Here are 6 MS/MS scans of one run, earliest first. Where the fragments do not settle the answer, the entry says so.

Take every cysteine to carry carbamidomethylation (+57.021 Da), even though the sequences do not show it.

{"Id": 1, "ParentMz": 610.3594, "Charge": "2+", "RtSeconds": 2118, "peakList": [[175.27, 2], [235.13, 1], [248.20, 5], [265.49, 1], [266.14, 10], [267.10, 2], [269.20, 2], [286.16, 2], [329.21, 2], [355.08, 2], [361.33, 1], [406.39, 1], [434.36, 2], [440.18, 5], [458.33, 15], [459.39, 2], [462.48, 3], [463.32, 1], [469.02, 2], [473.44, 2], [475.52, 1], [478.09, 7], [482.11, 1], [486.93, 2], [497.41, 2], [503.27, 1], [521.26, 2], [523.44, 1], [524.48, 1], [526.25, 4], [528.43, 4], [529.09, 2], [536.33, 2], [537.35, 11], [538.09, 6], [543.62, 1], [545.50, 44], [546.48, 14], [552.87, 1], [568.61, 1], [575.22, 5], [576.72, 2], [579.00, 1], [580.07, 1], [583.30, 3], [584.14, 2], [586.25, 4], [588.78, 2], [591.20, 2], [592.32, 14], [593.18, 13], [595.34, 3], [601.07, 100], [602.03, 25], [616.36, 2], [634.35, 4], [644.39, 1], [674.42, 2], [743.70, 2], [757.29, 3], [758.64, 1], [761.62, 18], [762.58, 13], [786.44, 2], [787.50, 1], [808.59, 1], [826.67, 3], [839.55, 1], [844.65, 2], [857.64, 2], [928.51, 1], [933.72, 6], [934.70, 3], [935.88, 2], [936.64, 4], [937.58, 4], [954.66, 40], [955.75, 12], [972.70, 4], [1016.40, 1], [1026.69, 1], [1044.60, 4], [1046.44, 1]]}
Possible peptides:
#1 AGHPASIKPITK: probable, 90%
Share of listed intensity explained: 42%
Bond coverage: 6 of 11
Annotation: 458.33: y4; 857.64: y8; 954.66: y9 +P; 266.14: b3 +AGH; 434.36: b5 +PA; 634.35: b7 +SI; 972.70: b10 +KPI; 936.64: y9-H2O; 537.35: b11++ or y10-H2O++; 601.07: parent-H2O++; 459.39: y4 isotope; 955.75: y9 isotope

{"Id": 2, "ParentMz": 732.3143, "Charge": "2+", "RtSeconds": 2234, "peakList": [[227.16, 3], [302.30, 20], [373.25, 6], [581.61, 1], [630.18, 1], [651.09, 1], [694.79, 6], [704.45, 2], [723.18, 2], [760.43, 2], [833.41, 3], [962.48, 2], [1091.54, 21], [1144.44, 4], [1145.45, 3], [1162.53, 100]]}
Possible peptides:
#1 VITM(ox)NEEEEAPEG: probable, 90%
Share of listed intensity explained: 90%
Bond coverage: 5 of 12
Annotation: 302.30: y3 +PEG; 373.25: y4 +A; 760.43: y7 +EEE; 704.45: b6; 833.41: b7 +E; 962.48: b8 +E; 1091.54: b9 +E; 1162.53: b10 +A; 1144.44: b10-H2O

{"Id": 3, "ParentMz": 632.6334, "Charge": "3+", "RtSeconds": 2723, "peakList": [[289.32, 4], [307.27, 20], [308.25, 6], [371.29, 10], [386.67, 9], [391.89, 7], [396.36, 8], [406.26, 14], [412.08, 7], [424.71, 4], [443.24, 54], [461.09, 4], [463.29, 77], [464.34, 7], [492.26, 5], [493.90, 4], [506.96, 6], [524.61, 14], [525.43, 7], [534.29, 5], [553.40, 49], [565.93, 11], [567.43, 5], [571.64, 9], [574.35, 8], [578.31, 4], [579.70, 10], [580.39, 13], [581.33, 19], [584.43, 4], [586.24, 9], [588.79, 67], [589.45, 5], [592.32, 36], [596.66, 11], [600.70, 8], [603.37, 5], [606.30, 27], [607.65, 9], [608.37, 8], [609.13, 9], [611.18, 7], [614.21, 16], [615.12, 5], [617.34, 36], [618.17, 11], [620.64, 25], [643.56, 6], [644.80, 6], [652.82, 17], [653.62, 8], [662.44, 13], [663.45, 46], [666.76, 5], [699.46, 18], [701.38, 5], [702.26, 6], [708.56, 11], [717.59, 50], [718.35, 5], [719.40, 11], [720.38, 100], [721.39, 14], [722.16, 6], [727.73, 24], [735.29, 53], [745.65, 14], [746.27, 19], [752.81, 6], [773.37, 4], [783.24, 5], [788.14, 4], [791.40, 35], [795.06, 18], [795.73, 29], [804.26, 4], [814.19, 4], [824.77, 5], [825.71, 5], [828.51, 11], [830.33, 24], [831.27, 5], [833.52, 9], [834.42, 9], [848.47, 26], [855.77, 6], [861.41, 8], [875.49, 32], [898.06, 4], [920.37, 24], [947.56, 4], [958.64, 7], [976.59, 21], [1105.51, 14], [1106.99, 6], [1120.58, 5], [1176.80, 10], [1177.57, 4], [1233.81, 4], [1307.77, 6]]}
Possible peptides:
#1 TQNVYELQEAGAQ(deam)GVCK: secure, 99%
Share of listed intensity explained: 63%
Bond coverage: 14 of 16
Annotation: 307.27: y2 +CK; 406.26: y3 +V; 463.29: y4 +G; 592.32: y5 +Q(deam); 663.45: y6 +A; 720.38: y7 +G; 791.40: y8 +A; 396.36: y8++; 920.37: y9 +E; 581.33: y11++ +LQ; 727.73: y13++ +YE; 898.06: y16++ +QNV; 443.24: b4; 606.30: b5 +Y; 735.29: b6 +E; 848.47: b7 +L; 976.59: b8 +Q; 1105.51: b9 +E; 553.40: b9++; 588.79: b10++ +A; 617.34: b11++ +G; 652.82: b12++ +A; 717.59: b13++ +Q(deam); 795.73: b15++ +GV; 875.49: b16++ +C; 574.35: y5-H2O; 608.37: b11-H2O++; 708.56: b13-H2O++; 578.31: a5; 464.34: y4 isotope; 721.39: y7 isotope

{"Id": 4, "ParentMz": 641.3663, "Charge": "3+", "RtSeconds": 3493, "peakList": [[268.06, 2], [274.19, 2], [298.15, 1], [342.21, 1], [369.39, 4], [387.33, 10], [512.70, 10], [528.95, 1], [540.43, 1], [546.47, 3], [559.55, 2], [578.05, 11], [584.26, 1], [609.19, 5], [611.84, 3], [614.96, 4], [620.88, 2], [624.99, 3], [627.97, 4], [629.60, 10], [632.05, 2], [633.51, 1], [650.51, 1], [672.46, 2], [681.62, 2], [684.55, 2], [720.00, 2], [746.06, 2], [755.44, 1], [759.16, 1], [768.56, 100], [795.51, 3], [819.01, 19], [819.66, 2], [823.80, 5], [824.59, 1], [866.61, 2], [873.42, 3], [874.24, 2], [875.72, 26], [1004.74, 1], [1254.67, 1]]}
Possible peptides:
#1 ATLTPALPETFHAAQLLK: probable, 90%
Share of listed intensity explained: 72%
Bond coverage: 4 of 17
Annotation: 1254.67: y11; 627.97: y11++; 768.56: y14++ +PAL; 512.70: y14+++; 819.01: y15++ +T; 546.47: y15+++; 875.72: y16++ +L; 387.33: b4; 578.05: y16-H2O+++; 369.39: b4-H2O

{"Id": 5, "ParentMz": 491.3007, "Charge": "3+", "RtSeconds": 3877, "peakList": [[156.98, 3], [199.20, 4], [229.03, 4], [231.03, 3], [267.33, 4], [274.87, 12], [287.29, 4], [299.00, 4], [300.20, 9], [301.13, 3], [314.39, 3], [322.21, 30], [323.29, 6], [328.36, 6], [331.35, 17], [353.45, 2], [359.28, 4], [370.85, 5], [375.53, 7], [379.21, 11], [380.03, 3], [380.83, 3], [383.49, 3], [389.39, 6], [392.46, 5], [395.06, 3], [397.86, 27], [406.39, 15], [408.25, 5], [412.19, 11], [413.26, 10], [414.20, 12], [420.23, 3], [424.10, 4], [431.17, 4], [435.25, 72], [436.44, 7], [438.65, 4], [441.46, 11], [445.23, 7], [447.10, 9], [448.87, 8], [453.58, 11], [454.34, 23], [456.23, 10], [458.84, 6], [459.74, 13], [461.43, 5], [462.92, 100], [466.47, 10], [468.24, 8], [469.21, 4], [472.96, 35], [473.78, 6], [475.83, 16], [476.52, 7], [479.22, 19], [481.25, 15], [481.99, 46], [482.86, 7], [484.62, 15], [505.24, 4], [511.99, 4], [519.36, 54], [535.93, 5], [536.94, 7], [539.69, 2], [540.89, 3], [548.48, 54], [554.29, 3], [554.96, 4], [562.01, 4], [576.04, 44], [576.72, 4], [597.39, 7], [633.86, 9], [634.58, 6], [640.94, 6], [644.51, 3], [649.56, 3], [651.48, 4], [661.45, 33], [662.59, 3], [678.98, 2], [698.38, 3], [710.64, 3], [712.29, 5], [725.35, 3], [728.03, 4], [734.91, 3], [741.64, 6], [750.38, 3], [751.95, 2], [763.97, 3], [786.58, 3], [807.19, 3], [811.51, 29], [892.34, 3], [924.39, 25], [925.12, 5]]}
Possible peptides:
#1 GNKLAPMVIILFR: secure, 99%
Share of listed intensity explained: 44%
Bond coverage: 5 of 12
Annotation: 322.21: y2 +FR; 435.25: y3 +L; 548.48: y4 +I; 274.87: y4++; 661.45: y5 +I; 331.35: y5++; 300.20: b3 +GNK; 811.51: b8; 406.39: b8++; 462.92: b9++ +I; 519.36: b10++ +I; 576.04: b11++ +L; 436.44: y3 isotope; 662.59: y5 isotope

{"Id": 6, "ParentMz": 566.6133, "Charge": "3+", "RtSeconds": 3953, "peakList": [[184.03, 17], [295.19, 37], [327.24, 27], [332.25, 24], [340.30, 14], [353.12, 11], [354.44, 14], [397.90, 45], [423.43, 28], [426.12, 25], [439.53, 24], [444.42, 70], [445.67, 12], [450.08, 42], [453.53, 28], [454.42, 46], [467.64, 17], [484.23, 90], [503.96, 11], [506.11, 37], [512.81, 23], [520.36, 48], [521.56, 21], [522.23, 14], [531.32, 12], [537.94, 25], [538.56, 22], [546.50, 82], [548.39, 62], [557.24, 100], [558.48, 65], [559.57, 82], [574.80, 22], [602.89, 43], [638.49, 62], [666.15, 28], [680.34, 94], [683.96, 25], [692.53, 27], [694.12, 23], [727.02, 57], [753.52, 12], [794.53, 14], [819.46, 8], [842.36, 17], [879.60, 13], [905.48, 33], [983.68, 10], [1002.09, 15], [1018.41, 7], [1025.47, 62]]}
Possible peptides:
#1 MASSETINAIWAEFK: uncertain, 40%
Annotation: 423.43: y3 +EFK; 680.34: y5 +WA; 546.50: y9++; 506.11: b5; 905.48: b9; 453.53: b9++; 1018.41: b10 +I; 602.89: b11++ +W; 638.49: b12++ +A; 444.42: b9-H2O++; 694.12: b13-H2O++

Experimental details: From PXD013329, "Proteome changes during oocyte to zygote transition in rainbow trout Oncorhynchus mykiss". Sample organism: Oncorhynchus mykiss. The sample: material: egg; extract: 1% SDS lysate, in-gel trypsin digest. Cleaved with trypsin. Instrument: LTQ Orbitrap Elite, CID. Low-resolution MS/MS; allow 0.5 m/z on fragment masses.